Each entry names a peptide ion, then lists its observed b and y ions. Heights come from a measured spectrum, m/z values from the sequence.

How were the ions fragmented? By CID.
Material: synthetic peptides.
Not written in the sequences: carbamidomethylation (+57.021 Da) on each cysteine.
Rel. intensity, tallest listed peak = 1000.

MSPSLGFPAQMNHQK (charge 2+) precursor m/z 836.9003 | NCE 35
275.171; 10 <y2>,
412.230; 10 <y3>,
477.235; 20 <y8²⁺>,
516.249; 20 <b5>,
526.273; 20 <y4>,
550.769; 10 <y9²⁺>,
573.270; 20 <b6>,
579.280; 30 <y10²⁺>,
635.822; 60 <y11²⁺>,
657.314; 50 <y5>,
679.338; 20 <y12²⁺>,
720.339; 150 <b7>,
727.864; 1000 <y13²⁺>,
763.848; 20 <b14²⁺>,
771.380; 60 <y14²⁺>,
785.372; 30 <y6>,
856.409; 30 <y7>,
953.462; 680 <y8>,
1016.487; 20 <b10>,
1100.531; 100 <y9>,
1147.527; 20 <b11>,
1157.552; 330 <y10>,
1261.570; 20 <b12>,
1270.636; 30 <y11>,
1357.668; 20 <y12>,
1398.629; 40 <b13>,
1454.721; 10 <y13>,
1526.688; 10 <b14>

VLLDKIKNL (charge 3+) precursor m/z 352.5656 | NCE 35
132.102; 10 <y1>,
213.160; 140 <b2>,
244.166; 10 <y4²⁺>,
308.213; 50 <y5²⁺>,
365.727; 30 <y6²⁺>,
374.240; 10 <y3>,
422.269; 1000 <y7²⁺>,
462.797; 20 <b8²⁺>,
478.811; 400 <y8²⁺>,
487.324; 20 <y4>

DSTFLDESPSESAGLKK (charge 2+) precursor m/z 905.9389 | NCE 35
275.208; 30 <y2>,
304.114; 20 <b3>,
388.292; 40 <y3>,
445.313; 90 <y4>,
451.182; 60 <b4>,
458.759; 20 <y9²⁺>,
502.275; 40 <y10²⁺>,
516.350; 60 <y5>,
564.266; 120 <b5>,
566.796; 40 <y11²⁺>,
603.382; 220 <y6>,
624.309; 70 <y12²⁺>,
679.293; 100 <b6>,
680.851; 180 <y13²⁺>,
732.425; 50 <y7>,
754.386; 360 <y14²⁺>,
804.909; 270 <y15²⁺>,
808.336; 110 <b7>,
819.457; 70 <y8>,
832.886; 10 <b16²⁺>,
848.425; 660 <y16²⁺>,
895.368; 60 <b8>,
916.510; 790 <y9>,
1003.542; 900 <y10>,
1132.584; 780 <y11>,
1208.495; 40 <b11>,
1247.611; 1000 <y12>,
1360.695; 370 <y13>,
1366.564; 20 <b13>,
1507.764; 50 <y14>,
1536.670; 60 <b15>,
1664.765; 10 <b16>